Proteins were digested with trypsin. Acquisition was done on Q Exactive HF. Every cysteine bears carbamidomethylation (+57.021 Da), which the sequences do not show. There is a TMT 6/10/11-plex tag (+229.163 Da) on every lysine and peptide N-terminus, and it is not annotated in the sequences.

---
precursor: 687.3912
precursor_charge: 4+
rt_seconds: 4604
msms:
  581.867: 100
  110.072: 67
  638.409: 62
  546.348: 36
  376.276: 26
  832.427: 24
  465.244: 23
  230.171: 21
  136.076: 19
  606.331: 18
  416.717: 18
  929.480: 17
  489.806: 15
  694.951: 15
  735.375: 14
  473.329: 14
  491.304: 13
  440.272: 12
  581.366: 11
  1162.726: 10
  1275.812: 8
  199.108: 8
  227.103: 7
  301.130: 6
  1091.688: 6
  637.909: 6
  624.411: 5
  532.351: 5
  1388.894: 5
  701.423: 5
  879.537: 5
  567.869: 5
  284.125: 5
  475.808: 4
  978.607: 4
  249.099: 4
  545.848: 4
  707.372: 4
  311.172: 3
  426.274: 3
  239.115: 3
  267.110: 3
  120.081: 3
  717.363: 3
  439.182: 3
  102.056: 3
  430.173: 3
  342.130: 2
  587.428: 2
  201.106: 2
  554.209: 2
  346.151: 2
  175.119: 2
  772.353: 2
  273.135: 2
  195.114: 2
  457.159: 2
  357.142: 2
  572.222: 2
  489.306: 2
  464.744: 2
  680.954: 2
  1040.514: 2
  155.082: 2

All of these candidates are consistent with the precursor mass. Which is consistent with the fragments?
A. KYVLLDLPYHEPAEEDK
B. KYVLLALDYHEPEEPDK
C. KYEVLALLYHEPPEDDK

KYEVLALLYHEPPEDDK, choice C. Looking at matched b and y ions, we get 3 for A, 3 for B and 21 for C.

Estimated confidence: confident, 99%
Fragment annotation: 102.056: imm E, 110.072: imm H, 136.076: imm Y, 195.114: internal PP, 199.108: internal EP-CO, 227.103: internal EP, 230.171: intact tag, 239.115: internal HE-CO, 249.099: internal HE-H2O, 267.110: internal HE, 273.135: internal YH-CO, 301.130: internal YH, 342.130: internal PED, 376.276: y1, 416.717: y5++, 430.173: internal YHE, 439.182: internal PPED, 440.272: b3++, 457.159: internal PEDD, 465.244: y6++, 489.806: b4++, 491.304: y2, 546.348: b5++, 554.209: internal PPEDD, 581.867: b6++, 587.428: b1, 606.331: y3, 638.409: b7++, 694.951: b8++, 717.363: y4-H2O, 735.375: y4, 832.427: y5, 879.537: b3, 929.480: y6, 978.607: b4, 1040.514: y7-H2O, 1091.688: b5, 1162.726: b6, 1275.812: b7, 1388.894: b8